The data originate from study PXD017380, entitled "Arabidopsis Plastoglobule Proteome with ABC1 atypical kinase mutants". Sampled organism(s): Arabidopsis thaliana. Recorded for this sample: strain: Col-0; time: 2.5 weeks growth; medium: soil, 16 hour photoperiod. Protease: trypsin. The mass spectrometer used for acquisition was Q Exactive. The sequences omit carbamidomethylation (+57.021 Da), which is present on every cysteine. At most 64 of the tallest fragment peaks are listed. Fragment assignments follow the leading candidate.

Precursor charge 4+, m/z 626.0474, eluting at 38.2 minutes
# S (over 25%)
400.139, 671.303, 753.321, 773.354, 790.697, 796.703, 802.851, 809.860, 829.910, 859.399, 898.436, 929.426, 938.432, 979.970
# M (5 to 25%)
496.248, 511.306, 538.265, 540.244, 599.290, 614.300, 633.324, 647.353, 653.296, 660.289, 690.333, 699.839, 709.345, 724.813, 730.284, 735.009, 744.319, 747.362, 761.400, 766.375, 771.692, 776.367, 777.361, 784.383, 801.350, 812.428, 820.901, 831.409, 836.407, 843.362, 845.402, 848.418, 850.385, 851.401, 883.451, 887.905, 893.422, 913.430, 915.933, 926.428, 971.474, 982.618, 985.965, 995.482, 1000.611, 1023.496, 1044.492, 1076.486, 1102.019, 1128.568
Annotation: 400.139 y3, 671.303 y6, 784.383 y7, 883.451 y8, 699.839 y12^2, 773.354 y13^2, 829.910 y14^2, 898.436 y15^2, 599.290 y15^3, 979.970 y16^2, 1044.492 y17^2, 796.703 y20^3, 843.362 b7, 809.860 b13^2, 540.244 b13^3, 859.399 b14^2, 915.933 b15^2, 653.296 y6-H2O, 766.375 y7-H2O, 820.901 y14-H2O^2, 938.432 b8-H2O, 801.350 b13-NH3^2, 850.385 b14-H2O^2, 985.965 b17-H2O^2
Call: LGENEYHLFRDEDVLGTLHED
Confidence: firm
PTMs: none; Molecular formula: C109H161N29O39; Calculated mass: 2500.1506 Da; Cleavages seen: 11 of 20; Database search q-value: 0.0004; Precursor neutral mass: 2500.160 Da